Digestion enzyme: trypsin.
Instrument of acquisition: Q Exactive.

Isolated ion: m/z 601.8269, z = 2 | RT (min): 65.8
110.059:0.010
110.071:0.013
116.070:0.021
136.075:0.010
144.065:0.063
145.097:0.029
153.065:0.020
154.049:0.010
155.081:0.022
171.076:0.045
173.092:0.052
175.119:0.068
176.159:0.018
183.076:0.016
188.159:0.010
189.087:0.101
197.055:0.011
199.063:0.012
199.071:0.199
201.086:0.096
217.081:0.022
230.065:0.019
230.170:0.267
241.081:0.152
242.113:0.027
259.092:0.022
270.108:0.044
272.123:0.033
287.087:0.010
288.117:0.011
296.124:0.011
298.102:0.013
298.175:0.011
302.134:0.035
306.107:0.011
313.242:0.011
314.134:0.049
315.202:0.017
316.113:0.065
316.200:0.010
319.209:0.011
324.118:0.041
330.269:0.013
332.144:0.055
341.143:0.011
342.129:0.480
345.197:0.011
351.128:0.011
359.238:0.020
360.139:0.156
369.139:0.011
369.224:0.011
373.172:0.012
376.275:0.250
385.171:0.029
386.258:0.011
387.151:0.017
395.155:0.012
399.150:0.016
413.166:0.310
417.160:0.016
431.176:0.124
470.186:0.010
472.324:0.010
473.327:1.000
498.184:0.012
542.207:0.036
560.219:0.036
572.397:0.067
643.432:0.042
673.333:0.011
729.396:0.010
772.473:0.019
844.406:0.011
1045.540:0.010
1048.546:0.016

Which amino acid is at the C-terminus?
Residue: lysine (K).

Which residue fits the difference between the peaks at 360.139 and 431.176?
The separation is 71.037, consistent with alanine (A) at residue mass 71.037.

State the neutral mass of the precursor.
It comes to 1201.639 Da, via (m/z − 1.00728) × 2.

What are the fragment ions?
y1+ +K[TMT6plex] at 376.28, y2+ +P at 473.33, y3+ +V at 572.40, y4+ +A at 643.43, y5+ +E at 772.47, b1+ +[Acetyl]-T at 144.07, b2+ +D at 259.09, b3+ +T at 360.14, b4+ +A at 431.18, b5+ +E at 560.22, b2-H2O+ at 241.08, b3-H2O+ at 342.13, b4-H2O+ at 413.17, b5-H2O+ at 542.21, a1+ at 116.07, a3+ at 332.14, int(TA-CO) at 145.10, int(TA-H2O) at 155.08, int(TA) at 173.09, int(AE-H2O) at 183.08, int(DT-CO) at 189.09, int(DT-H2O) at 199.07, int(AE) at 201.09, int(DT) at 217.08, int(DTA-H2O) at 270.11, int(AEA) at 272.12, int(DTA) at 288.12, int(TAE) at 302.13, int(TAEA) at 373.17, int(DTAE) at 417.16, tag ion at 230.17

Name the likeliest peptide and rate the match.
[Acetyl]-TDTAEAVPK[TMT6plex]
Certainty: very high

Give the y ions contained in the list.
y1, y2, y3, y4 and y5.

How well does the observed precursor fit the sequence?
The error is -0.1 ppm, given a calculated m/z of 601.8269.